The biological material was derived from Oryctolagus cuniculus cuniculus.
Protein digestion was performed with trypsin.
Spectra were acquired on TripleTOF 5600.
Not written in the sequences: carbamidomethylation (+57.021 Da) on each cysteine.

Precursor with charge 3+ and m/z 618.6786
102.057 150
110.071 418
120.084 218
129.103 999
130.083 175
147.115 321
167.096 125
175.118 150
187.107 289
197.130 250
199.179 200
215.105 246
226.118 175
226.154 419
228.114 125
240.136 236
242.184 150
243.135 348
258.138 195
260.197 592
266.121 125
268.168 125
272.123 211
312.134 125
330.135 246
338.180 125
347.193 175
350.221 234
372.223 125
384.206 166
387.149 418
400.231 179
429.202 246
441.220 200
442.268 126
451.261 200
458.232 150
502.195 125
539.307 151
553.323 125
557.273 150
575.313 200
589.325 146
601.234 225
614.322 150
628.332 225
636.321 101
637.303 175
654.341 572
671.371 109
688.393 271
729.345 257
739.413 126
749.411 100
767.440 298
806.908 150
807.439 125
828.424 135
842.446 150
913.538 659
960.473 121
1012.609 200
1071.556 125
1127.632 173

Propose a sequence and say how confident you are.
IKGDVDVDVPKLEADLK [0.98]

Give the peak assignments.
y1-H2O (129.103), y8 (913.538), y2 (260.197), y1 (147.115), y6 (688.393), int. DVDV (429.202), b6 (628.332), int. GDV (272.123), y9 (1012.609), y5 (575.313), y7-NH3²⁺ (400.231), y10 (1127.632), b2 (242.184), int. KLEA (442.268), y12²⁺ (671.371)

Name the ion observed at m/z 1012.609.
m/z 1012.609, ion y9, the last 9 residues (VPKLEADLK), charge 1+.